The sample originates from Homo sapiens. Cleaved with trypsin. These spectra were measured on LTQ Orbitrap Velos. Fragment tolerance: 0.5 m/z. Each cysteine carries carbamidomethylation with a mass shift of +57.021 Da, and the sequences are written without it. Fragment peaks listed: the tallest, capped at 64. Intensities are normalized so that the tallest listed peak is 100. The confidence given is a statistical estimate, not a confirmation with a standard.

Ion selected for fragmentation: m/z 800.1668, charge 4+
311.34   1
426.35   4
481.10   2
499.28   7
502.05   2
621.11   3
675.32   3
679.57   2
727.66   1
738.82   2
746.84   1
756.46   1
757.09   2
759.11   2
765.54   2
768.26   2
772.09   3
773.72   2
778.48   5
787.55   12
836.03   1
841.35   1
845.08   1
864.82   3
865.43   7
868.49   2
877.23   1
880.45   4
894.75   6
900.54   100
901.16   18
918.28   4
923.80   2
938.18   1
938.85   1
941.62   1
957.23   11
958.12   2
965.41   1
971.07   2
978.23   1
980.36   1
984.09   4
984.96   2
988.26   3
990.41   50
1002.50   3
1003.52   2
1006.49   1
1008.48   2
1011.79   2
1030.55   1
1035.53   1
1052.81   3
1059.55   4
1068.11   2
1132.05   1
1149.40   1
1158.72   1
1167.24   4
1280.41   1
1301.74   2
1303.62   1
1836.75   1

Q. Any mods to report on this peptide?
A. No, nothing to report.

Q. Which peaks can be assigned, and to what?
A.
| m/z | ion |
|---|---|
| 621.11 | y6 |
| 865.43 | y8 +PF |
| 1002.50 | y9 +H |
| 1059.55 | y10 +G |
| 787.55 | y16 2+ |
| 880.45 | y17 2+ +W |
| 900.54 | y25 3+ |
| 957.23 | y27 3+ +GL |
| 990.41 | y28 3+ +V |
| 499.28 | b5 |
| 1167.24 | b22 2+ |
| 675.32 | b7-H2O |
| 1003.52 | y9 isotope |

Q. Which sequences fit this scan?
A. TKVGLPPLEKFNNWGGSLSLGHPFGATGCR - 99%